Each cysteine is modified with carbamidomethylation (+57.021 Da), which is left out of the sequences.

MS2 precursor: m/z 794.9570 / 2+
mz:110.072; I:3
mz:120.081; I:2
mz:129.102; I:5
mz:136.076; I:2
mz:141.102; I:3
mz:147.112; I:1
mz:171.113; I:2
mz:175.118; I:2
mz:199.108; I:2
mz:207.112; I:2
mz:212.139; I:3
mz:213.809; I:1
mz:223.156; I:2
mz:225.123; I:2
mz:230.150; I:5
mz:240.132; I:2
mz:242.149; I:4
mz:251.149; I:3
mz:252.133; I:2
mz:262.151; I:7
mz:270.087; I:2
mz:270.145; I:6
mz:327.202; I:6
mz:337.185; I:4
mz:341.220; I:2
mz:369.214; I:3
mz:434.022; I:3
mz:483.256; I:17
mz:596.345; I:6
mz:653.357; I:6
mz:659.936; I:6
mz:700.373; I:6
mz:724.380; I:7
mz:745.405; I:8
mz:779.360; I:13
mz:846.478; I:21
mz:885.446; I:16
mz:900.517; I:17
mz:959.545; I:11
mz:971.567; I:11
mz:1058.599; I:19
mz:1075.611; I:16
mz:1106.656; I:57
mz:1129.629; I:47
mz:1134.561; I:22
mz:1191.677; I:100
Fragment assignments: 483.256 [y4]; 1191.677 [y12]; 270.145 [b3 +APT]; 596.345 [b6 +KPT]; 653.357 [b7 +G]; 1106.656 [b12]; 252.133 [b3-H2O]; 141.102 [a2]; 242.149 [a3]; 171.113 [int(GI)]; 199.108 [int(PT)]; 212.139 [int(TK-H2O)]; 223.156 [int(LH-CO)]; 230.150 [int(TK)]; 251.149 [int(LH)]; 327.202 [int(PTK)]; 341.220 [int(GIVA)]; 369.214 [int(PTGI)]; 110.072 [imm H]
Leading candidate: APTKPTGIVAGLHLDV
Match confidence: 90%
PTMs: none
Monoisotopic mass: 1587.8984 Da
Error: +0.6 ppm
Cleavages seen: 5 of 15
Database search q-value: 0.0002
Source protein: Uncharacterized protein (CHLRE_01g002500v5, A0A2K3E4T1)
Protein positions: 228-243
Species: Chlamydomonas reinhardtii
Precursor neutral mass: 1587.899 Da
Order taken from the database: A1-T3, P5-T6, I8-L12, H13-V16

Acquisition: The sample was obtained from Chlamydomonas reinhardtii. The sample: material: cells, membrane-enriched pellet; treatment: UV-B; time: 16 h; medium: High Salt Medium. Digestion: trypsin. These spectra were measured on Q Exactive HF.